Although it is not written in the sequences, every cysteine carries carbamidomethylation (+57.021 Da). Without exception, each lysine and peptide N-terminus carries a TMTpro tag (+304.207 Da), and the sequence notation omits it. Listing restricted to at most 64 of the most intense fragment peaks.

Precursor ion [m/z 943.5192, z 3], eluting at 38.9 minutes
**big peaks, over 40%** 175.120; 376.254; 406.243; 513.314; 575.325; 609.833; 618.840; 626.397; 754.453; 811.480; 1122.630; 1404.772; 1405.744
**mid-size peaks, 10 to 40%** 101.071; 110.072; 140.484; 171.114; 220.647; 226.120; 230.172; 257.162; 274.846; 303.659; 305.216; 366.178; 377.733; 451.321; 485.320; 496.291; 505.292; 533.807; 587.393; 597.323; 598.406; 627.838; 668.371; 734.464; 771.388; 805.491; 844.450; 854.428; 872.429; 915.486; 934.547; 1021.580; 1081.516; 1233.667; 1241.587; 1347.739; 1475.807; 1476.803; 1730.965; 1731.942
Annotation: 101.07 = immonium Q; 110.07 = immonium H; 171.11 = int(VA); 175.12 = y1; 226.12 = int(PQ); 257.16 = b2^2; 305.22 = intact tag; 376.25 = b1; 377.73 = b4^2; 406.24 = b5^2; 485.32 = a2; 496.29 = b7-H2O^2; 505.29 = b7^2; 513.31 = b2; 533.81 = b8^2; 575.33 = b9-H2O^2; 587.39 = y5; 598.41 = a3; 618.84 = b10-H2O^2; 626.40 = b3; 627.84 = b10^2; 668.37 = b11-H2O^2; 734.46 = y6; 754.45 = b4; 805.49 = y7; 811.48 = b5; 934.55 = y8; 1021.58 = y9; 1122.63 = y10; 1233.67 = y11-NH3; 1347.74 = y12; 1404.77 = y13; 1475.81 = y14; 1476.80 = y14 isotope
Best hit: AHLQGPTGTSVAGPQTSEAFVITVR 99%
PTMs: only the fixed ones | Theoretical neutral mass: 2827.5153 Da | Precursor mass error: +7.2 ppm | Matched intensity: 73% | Bond coverage: 18 of 24

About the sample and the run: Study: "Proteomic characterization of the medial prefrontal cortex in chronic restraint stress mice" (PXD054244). The sample originates from Mus musculus. Experimental condition: material: medial prefrontal cortex. Peptides were produced with trypsin as the protease. Instrument | Orbitrap Fusion Lumos.